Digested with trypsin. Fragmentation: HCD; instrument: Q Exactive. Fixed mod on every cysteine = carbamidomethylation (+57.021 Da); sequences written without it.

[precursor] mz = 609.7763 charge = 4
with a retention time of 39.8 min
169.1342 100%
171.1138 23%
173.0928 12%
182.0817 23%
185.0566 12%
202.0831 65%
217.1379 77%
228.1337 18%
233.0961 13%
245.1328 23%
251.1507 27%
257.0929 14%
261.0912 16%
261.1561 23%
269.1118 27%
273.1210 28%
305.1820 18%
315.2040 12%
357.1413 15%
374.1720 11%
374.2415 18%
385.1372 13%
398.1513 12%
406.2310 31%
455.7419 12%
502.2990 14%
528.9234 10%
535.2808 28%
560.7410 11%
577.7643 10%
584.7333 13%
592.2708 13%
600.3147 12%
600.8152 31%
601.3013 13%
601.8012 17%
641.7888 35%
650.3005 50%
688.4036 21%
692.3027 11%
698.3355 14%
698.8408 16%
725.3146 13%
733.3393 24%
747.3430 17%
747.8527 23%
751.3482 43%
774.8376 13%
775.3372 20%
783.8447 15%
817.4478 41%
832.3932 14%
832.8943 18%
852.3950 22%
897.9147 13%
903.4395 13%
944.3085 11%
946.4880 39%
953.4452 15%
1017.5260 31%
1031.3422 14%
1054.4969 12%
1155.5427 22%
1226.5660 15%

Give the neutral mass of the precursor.
By the relation M = (m/z − 1.00728) × 4, M is 2435.076 Da.

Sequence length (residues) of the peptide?
It contains 23 residues.

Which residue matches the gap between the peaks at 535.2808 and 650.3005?
A gap of 115.0197 fits aspartate (D), residue mass 115.0269.

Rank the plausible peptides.
LMEMHGEASSHATTTTTDETGTK
Estimated confidence: confident

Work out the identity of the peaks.
217.1379 a2 | 650.3005 y6 | 751.3482 y7 | 406.2310 y4 | 535.2808 y5 | 733.3393 y7-18 | 245.1328 b2 | 1155.5427 y11 | 852.3950 y8 | 305.1820 y3 | 1226.5660 y12 | 783.8447 b15-18(2+) | 953.4452 y9 | 897.9147 y18(2+) | 1054.4969 y10 | 398.1513 internal EMH | 374.1720 b3

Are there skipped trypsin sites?
The peptide contains none.

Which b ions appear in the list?
b2 and b3.

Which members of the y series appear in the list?
y3, y4, y5, y6, y7, y8, y9, y10, y11, y12 and y18.